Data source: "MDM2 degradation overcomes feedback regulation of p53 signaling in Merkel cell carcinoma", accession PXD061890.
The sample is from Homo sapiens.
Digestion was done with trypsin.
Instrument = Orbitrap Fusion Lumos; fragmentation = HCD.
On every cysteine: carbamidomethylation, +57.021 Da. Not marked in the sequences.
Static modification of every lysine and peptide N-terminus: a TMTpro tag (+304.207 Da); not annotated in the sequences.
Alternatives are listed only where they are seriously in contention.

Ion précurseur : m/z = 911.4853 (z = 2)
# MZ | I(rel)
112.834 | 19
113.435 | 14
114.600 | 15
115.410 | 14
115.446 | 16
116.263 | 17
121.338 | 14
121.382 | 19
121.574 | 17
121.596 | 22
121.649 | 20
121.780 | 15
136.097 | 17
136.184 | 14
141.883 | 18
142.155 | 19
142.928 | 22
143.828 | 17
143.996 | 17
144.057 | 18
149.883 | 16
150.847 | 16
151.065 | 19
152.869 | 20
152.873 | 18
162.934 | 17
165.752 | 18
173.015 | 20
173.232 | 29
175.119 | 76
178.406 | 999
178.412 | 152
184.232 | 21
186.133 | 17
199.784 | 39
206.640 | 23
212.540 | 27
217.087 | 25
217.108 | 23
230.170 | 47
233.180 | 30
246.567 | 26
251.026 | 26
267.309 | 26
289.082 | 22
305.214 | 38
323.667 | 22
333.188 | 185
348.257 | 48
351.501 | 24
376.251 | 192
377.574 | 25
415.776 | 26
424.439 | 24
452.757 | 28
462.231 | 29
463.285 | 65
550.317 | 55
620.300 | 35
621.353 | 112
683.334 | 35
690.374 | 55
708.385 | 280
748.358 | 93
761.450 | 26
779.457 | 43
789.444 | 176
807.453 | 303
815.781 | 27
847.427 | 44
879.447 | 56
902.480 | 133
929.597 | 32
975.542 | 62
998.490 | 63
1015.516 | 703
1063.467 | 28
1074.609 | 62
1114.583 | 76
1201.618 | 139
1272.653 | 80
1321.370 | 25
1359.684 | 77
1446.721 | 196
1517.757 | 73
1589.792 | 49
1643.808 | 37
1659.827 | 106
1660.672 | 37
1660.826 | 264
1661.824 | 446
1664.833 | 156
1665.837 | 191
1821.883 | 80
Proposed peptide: ASSASVPAVGASAEGTR
Confidence: 99%
Modified residues: only the fixed ones
Formula: C69[13C]7H129N21[15N]2O28
Mass error: +0.4 ppm
Explained intensity: 47%
Bond coverage: 12 of 16
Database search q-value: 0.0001
Source protein: Pantothenate kinase 2, mitochondrial (PANK2, Q9BZ23)
Position in protein: 167-183
Protein's organism: Homo sapiens
Observed mass: 1820.956 Da
Order not fixed by the main ion series: P7-A8, G10-A11, S12-A13, G15-T16
Fragment ions: 175.119 [y1]; 305.214 [intact tag]; 333.188 [y3]; 348.257 [a1]; 376.251 [b1]; 462.231 [y4]; 463.285 [b2]; 550.317 [b3]; 620.300 [y6]; 621.353 [b4]; 690.374 [b5-H2O]; 708.385 [b5]; 748.358 [y8]; 779.457 [a6]; 789.444 [b6-H2O]; 807.453 [b6]; 847.427 [y9]; 902.480 [parent-H2O^2]; 975.542 [b8]; 998.490 [y11-NH3]; 1015.516 [y11]; 1074.609 [b9]; 1114.583 [y12]; 1201.618 [y13]; 1272.653 [y14]; 1359.684 [y15]; 1446.721 [y16]